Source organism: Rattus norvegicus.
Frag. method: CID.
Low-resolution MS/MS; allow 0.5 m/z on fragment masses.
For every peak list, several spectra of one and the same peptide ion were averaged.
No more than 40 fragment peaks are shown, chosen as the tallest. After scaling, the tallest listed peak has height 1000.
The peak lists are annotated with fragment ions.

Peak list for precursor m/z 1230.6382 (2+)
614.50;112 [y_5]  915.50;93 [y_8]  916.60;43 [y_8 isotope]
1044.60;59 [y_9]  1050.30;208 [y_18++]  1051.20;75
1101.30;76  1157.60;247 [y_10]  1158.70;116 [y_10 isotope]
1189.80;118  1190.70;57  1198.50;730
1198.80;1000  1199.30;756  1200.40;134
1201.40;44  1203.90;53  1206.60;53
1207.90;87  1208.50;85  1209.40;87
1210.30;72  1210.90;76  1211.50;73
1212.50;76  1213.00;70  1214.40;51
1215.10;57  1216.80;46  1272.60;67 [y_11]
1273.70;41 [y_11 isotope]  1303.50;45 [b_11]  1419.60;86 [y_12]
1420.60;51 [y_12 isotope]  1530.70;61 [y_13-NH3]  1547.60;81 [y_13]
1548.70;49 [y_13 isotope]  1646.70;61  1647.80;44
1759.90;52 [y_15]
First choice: M[Oxidation]LTPLELVQFDIETAEPVRDK
Reliability: secure
Molecular formula: C109H178N26O36S
Calculated mass: 2459.2618 Da
Intensity explained: 26%
Bond coverage: 9 of 20
Protein's organism: Rattus norvegicus
Residues whose order the peaks leave open: M1-T3, P4-E6, L7-V8, T14-E16, P17-K21